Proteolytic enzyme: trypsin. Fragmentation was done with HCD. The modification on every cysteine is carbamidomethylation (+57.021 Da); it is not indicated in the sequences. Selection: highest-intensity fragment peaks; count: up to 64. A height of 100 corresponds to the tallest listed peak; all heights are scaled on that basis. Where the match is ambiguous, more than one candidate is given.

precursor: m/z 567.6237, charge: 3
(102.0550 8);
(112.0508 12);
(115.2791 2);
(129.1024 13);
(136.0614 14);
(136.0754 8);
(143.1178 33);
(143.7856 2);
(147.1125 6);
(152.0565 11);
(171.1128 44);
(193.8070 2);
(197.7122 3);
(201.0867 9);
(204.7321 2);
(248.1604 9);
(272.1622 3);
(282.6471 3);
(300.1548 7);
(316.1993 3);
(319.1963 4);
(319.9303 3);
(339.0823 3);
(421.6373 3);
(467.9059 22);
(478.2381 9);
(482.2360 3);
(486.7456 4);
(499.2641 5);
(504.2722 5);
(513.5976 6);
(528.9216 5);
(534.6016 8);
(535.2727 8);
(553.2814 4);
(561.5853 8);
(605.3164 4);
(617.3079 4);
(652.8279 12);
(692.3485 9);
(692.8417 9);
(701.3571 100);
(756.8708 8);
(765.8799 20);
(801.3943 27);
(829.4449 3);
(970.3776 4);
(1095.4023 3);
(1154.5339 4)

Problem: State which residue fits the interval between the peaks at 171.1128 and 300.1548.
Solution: The observed gap, 129.0420, agrees with the residue mass of glutamate (E), 129.0426.

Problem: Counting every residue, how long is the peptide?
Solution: 16 residues in total.

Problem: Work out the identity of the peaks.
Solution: y1 +K (147.1125), y2 +T (248.1604), y3 +A (319.1963), y5 +GQ (504.2722), y6 +T (605.3164), y7 +S (692.3485), y10²⁺ +REQ (553.2814), y11²⁺ +Q (617.3079), y12²⁺ +A (652.8279), y13²⁺ +P (701.3571), y13³⁺ (467.9059), y14²⁺ +E (765.8799), y15²⁺ +A (801.3943), y15³⁺ (534.6016), b2 +VA (171.1128), b3 +E (300.1548), y1-H2O (129.1024), y13-NH3²⁺ (692.8417), y14-H2O²⁺ (756.8708), a2 (143.1178), a3 (272.1622), internal-AE (201.0867), imm. E (102.0550)

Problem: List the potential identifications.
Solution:
- VAEPAQREQSTGQATK	0.99